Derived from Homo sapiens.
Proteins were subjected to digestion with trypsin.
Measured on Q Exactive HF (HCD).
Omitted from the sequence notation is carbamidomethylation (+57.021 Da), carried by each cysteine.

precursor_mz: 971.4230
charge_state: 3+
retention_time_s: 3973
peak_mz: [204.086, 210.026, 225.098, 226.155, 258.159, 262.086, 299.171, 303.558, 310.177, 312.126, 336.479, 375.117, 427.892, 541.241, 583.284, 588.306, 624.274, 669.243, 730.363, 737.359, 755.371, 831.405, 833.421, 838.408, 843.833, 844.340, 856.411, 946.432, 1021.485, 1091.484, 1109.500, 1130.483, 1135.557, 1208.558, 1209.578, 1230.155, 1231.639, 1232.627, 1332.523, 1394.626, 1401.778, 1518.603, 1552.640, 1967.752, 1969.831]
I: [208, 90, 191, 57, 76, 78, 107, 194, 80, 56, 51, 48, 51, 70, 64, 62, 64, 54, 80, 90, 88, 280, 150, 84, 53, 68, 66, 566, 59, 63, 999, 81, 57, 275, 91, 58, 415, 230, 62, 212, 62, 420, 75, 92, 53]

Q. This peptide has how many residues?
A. Peptide length = 24 residues.

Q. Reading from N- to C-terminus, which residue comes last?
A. The residue is lysine (K).

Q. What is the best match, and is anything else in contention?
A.
* SHSTQTLTCNSDGEWVYN[+0.9840]TFCIYK: confident

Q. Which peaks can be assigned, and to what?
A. 1109.500 [y8]; 946.432 [y7]; 1518.603 [b14]; 831.405 [y6]; 1208.558 [y9]; 1394.626 [y10]; 225.098 [b2]; 737.359 [b7-H2O]; 755.371 [b7]; 838.408 [b8-H2O]; 1130.483 [b10]; 310.177 [y2]; 730.363 [y5]; 262.086 [internal-TC]; 541.241 [b5]; 844.340 [b15-NH3²⁺]; 856.411 [b8]; 624.274 [b6-H2O]; 583.284 [y4]; 1091.484 [y8-H2O]; 1332.523 [b12]; 312.126 [b3]; 843.833 [b15-H2O²⁺]

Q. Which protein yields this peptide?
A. C4b-binding protein alpha chain (C4BPA, P04003), residues 88 to 111.

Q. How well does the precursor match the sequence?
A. Against the calculated m/z of 971.4216, the error is +1.5 ppm.

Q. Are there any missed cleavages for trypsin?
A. Count: 0.

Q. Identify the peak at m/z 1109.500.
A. You are looking at y8 at m/z 1109.500, which corresponds to the last 8 residues (YNTFCIYK), charge 1+.